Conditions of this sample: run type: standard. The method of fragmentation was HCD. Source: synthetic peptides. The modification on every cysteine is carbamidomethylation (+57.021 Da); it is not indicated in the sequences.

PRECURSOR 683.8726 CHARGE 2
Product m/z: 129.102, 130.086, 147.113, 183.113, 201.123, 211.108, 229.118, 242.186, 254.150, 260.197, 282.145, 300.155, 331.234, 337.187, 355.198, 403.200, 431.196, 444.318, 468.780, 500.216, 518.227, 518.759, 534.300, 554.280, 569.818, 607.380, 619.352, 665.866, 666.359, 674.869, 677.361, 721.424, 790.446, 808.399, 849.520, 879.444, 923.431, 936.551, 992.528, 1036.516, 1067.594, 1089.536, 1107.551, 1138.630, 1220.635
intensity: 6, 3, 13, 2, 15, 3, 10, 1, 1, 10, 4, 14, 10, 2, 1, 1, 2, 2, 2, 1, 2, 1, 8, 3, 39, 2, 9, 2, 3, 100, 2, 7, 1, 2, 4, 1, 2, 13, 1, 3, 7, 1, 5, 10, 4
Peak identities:
147.113 → y_1 +K
260.197 → y_2 +L
331.234 → y_3 +A
444.318 → y_4 +I
607.380 → y_5 +Y
721.424 → y_6 +N
849.520 → y_7 +K
936.551 → y_8 +S
468.780 → y_8++
1067.594 → y_9 +M
534.300 → y_9++
1138.630 → y_10 +A
569.818 → y_10++
619.352 → y_11++ +V
229.118 → b_2 +EV
300.155 → b_3 +A
431.196 → b_4 +M
518.227 → b_5 +S
923.431 → b_8 +KNY
1036.516 → b_9 +I
518.759 → b_9++
1107.551 → b_10 +A
554.280 → b_10++
1220.635 → b_11 +L
129.102 → y_1-H2O
130.086 → y_1-NH3
242.186 → y_2-H2O
211.108 → b_2-H2O
282.145 → b_3-H2O
500.216 → b_5-H2O
1089.536 → b_10-H2O
201.123 → a_2
403.200 → a_4
674.869 → prec-H2O++
Ranking:
  EVAMSKNYIALK: confident, 99%
Modified residues: none; Precursor mass error: -1.4 ppm; Share of listed intensity explained: 94%; Measured neutral mass: 1365.731 Da